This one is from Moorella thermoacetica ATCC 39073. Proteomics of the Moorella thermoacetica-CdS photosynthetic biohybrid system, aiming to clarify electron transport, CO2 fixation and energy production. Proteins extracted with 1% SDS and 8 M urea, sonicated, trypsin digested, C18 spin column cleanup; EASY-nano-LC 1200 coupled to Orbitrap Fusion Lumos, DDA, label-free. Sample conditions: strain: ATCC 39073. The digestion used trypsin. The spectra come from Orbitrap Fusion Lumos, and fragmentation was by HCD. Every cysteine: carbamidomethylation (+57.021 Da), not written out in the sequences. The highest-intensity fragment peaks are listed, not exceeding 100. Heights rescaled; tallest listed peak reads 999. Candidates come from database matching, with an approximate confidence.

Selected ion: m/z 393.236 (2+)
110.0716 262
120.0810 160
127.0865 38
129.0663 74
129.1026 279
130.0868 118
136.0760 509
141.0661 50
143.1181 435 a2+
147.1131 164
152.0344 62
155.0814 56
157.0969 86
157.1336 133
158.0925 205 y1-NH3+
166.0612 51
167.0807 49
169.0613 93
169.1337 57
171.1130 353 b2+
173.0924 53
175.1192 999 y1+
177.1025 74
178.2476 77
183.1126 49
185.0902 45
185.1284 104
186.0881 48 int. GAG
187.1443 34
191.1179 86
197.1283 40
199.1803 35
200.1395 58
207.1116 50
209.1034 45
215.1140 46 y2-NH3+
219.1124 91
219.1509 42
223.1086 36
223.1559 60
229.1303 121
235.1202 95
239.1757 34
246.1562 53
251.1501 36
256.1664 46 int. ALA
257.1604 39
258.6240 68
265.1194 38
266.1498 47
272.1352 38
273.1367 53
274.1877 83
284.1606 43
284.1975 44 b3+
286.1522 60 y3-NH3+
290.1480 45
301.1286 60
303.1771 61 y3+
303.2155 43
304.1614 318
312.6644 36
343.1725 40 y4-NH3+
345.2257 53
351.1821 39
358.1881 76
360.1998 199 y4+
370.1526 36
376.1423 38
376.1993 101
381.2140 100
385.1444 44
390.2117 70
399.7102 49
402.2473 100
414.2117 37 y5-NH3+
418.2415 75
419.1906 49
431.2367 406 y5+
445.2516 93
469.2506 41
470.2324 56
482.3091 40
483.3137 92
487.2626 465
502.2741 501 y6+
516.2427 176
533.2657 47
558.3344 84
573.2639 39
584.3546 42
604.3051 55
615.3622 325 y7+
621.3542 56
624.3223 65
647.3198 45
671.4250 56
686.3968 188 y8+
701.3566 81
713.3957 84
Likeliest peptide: VALAAGAGR
Certainty: firm
Modified residues: none | Elemental formula: C33H60N12O10 | Bonds covered: 7 of 8